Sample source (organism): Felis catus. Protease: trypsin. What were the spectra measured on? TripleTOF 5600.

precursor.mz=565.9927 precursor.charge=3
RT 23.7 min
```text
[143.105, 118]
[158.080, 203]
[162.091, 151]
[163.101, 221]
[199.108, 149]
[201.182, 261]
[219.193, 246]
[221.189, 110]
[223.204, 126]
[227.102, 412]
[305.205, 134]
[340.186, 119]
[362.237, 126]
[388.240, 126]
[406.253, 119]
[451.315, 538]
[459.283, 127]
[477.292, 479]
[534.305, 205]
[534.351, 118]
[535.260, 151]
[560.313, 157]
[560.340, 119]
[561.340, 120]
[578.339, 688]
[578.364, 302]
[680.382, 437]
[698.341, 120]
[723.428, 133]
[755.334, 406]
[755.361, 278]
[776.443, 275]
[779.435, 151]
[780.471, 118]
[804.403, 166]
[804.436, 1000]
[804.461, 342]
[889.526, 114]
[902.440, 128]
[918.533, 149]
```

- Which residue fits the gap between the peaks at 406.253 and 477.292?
  A residue mass of 71.037, that of alanine (A), matches the observed gap of 71.039.

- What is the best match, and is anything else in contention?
  (itraq8)-TATPEIVDNK(itraq8)
Certainty: 99%
Not ruled out: none found

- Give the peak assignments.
  451.32 y1 +K(itraq8) | 680.38 y3 +DN | 406.25 b1 +(itraq8)-T | 477.29 b2 +A | 578.34 b3 +T | 804.44 b5 +PE | 459.28 b2-H2O | 776.44 a5 | 560.31 p-NH3+++ | 340.19 int(PEI)

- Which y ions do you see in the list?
  y1 and y3.

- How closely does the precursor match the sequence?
  Using the theoretical m/z of 565.9961, one obtains an error of -6.0 ppm.

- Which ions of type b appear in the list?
  b1, b2, b3 and b5.

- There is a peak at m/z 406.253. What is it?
  For m/z 406.253, the assignment is b1: the first residue (T), charge 1+.